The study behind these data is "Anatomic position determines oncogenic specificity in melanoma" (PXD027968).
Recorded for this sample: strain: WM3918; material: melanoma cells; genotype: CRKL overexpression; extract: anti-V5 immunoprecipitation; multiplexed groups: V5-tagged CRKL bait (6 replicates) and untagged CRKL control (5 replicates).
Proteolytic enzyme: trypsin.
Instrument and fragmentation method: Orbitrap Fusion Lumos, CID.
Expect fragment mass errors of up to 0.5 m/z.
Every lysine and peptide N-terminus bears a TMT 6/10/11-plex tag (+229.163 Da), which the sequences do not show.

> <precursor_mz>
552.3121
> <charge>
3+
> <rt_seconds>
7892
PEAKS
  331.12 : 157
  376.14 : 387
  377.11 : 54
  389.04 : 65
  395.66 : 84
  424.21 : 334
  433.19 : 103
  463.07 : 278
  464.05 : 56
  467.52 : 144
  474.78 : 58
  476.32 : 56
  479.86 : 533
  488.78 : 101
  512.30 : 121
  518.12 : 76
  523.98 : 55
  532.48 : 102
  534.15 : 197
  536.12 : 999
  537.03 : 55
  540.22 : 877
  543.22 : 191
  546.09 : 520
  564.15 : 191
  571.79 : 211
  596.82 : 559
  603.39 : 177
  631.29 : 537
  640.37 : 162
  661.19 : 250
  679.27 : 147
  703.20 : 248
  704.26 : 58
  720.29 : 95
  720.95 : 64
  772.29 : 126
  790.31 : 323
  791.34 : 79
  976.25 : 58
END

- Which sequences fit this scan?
  FVGGLSWDTSK - 99%

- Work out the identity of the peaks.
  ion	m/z
y1	376.14
b1	377.11
b6(2+)	395.66
y5-H2O(2+)	424.21
y5(2+)	433.19
y2	463.07
y2 13C	464.05
b7-H2O(2+)	479.86
b7(2+)	488.78
b8(2+)	546.09
y3	564.15
b9(2+)	596.82
b10(2+)	640.37
y4-H2O	661.19
y4	679.27
b5	703.20
b5 13C	704.26
b6-H2O	772.29
b6	790.31
b6 13C	791.34
b7	976.25

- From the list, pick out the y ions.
  y1, y2, y3, y4 and y5.

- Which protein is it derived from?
  Heterogeneous nuclear ribonucleoprotein A/B (HNRNPAB, Q99729), residues 72 to 82.

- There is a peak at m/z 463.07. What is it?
  The peak at m/z 463.07 belongs to y2, i.e. the last 2 residues (SK), charge 1+.